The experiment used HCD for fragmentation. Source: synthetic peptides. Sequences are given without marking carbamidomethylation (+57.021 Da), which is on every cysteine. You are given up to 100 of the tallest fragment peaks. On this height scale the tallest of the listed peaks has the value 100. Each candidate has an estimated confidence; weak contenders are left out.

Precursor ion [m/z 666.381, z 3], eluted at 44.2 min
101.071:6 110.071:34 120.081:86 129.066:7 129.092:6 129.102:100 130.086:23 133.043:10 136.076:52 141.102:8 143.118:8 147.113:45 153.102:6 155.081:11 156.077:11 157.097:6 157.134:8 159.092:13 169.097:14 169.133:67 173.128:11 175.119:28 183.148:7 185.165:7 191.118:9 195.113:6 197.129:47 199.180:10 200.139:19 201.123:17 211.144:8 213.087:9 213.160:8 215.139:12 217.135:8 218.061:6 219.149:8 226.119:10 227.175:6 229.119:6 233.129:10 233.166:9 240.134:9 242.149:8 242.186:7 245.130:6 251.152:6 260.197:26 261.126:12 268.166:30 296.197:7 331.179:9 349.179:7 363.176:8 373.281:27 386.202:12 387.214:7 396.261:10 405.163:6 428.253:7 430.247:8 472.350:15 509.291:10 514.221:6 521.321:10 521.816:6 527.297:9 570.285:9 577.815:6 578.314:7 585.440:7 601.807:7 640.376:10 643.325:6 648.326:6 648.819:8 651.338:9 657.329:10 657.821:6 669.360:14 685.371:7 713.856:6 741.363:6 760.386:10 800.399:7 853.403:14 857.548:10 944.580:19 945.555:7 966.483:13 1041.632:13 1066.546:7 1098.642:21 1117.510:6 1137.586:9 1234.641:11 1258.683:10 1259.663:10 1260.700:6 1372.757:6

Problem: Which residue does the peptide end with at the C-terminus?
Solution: K, lysine.

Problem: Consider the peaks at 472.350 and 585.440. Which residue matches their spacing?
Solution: The two peaks differ by 113.090; this matches leucine or isoleucine (L/I), residue mass 113.084.

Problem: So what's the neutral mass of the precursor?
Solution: Using (m/z − 1.00728) × 3, the mass is 1996.121 Da.

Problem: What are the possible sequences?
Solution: VPVAKMLCGPSGSQLVLLK
Estimated confidence: very high
Not ruled out: none

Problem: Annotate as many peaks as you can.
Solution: y(1) at 147.113; y(2) at 260.197; y(3) at 373.281; y(4) at 472.350; y(5) at 585.440; y(8) at 857.548; y(9) at 944.580; y(10) at 1041.632; y(10)²⁺ at 521.321; y(12) at 1258.683; b(2) at 197.129; b(3) at 296.197; y(1)-H2O at 129.102; y(1)-NH3 at 130.086; y(2)-H2O at 242.186; a(2) at 169.133; PVA internal at 268.166; AKM internal at 331.179; GSQL internal at 386.202; PVAK internal at 396.261; MLC internal at 405.163; SQLV internal at 428.253; VAKM internal at 430.247; PSGSQL internal at 570.285; Q immonium at 101.071; C(cam) immonium at 133.043

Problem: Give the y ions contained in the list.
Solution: y1, y2, y3, y4, y5, y8, y9, y10 and y12.

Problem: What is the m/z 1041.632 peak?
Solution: The ion observed at m/z 1041.632 is y(10). It represents the last 10 residues (PSGSQLVLLK), charge 1+.

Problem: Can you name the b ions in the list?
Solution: b2 and b3.